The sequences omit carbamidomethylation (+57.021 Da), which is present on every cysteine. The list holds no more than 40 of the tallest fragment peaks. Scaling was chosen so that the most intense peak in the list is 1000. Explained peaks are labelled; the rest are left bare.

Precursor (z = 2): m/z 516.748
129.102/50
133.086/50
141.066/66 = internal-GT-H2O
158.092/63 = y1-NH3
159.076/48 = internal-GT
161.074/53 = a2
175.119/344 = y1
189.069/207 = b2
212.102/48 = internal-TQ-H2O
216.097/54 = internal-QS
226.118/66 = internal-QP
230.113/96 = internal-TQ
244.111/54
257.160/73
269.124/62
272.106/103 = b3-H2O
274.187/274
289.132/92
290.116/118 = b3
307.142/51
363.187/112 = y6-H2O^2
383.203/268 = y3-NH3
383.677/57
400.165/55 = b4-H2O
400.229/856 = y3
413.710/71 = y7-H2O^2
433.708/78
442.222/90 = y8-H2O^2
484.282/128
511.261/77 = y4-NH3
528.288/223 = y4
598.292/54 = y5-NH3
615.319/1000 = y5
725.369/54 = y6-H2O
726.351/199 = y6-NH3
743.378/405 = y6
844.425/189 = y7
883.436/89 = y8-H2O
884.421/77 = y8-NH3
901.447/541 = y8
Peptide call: MGTQSQPQR
Posterior probability: 99%
Modified residues: none; Theoretical neutral mass: 1031.4818 Da; Matched intensity: 85%; Bond coverage: 7 of 8; Observed mass: 1031.481 Da; Residues the ladder does not order: P7-Q8

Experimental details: The sample is from Homo sapiens. Recorded for this sample: clinical group: histologically normal; time: adult; material: B cells; extract: basic reversed-phase peptide fractionation; method: basic reversed-phase fractionation, LTQ Orbitrap Elite; fraction: 11. The fragmentation method was HCD.